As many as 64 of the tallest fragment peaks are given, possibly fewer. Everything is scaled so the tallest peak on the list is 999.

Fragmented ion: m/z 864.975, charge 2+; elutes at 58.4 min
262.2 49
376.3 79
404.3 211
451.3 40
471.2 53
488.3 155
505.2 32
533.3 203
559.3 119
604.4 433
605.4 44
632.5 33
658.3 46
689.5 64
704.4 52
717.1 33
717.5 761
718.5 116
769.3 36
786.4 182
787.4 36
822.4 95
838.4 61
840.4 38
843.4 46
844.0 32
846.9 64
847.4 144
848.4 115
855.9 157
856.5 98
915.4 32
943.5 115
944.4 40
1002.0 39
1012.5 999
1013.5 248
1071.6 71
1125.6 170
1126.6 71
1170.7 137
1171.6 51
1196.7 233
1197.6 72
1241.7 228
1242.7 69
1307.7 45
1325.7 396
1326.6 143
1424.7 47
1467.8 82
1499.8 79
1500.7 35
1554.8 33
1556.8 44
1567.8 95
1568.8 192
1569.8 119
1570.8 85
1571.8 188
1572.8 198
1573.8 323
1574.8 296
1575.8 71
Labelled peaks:
ion	m/z
y2+	262.2
y4+	488.3
y5+	559.3
y6+	658.3
y7+	786.4
y8+	915.4
y9+	1012.5
y10+	1125.6
y11+	1196.7
y12+	1325.7
b1+	404.3
b2+	533.3
b3+	604.4
b4+	717.5
b6+	943.5
b7+	1071.6
b8+	1170.7
b9+	1241.7
b11+	1467.8
b12+	1554.8
y4-NH3+	471.2
y7-NH3+	769.3
y12-H2O+	1307.7
a1+	376.3
a2+	505.2
a4+	689.5
prec-H2O++	855.9
b3+ isotope	605.4
b4+ isotope	718.5
y7+ isotope	787.4
b6+ isotope	944.4
y9+ isotope	1013.5
y10+ isotope	1126.6
b8+ isotope	1171.6
y11+ isotope	1197.6
b9+ isotope	1242.7
y12+ isotope	1326.6
Suggested sequence: (tmtpro)-VEALPEQVAPESR
Reliability: confident
Not ruled out: none found
Mods: a TMTpro tag on the N-terminus
Chemical formula: C69[13C]7H126N18[15N]2O25
Monoisotopic mass: 1727.9379 Da
Protein match: Nucleus accumbens-associated protein 1 (NACC1, Q96RE7)
Position in protein: 319-331
Organism: Homo sapiens
Residues the ladder does not order: P10-E11

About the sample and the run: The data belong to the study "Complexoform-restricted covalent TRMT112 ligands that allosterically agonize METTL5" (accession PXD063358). The sample was sourced from Homo sapiens. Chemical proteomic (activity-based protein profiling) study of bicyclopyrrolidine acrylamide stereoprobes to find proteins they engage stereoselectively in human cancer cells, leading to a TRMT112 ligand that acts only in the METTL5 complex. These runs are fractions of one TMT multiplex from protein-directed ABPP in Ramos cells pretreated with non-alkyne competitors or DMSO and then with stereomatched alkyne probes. Experimental condition: strain: Ramos; material: cells; extract: streptavidin enrichment of probe-labelled proteins (protein-directed ABPP); method: TMT multiplex, MS3, Orbitrap; multiplexed conditions: DMSO or competitors FWG-1A, FWG-1B, FWG-2A, FWG-2B (50 µM, 3 h) followed by alkyne probes FWG-3A, FWG-3B, FWG-4A, FWG-4B (10 µM, 1 h); fraction: 04. Protease used: trypsin. The fragmentation method was CID. Fragment tolerance: 0.5 m/z.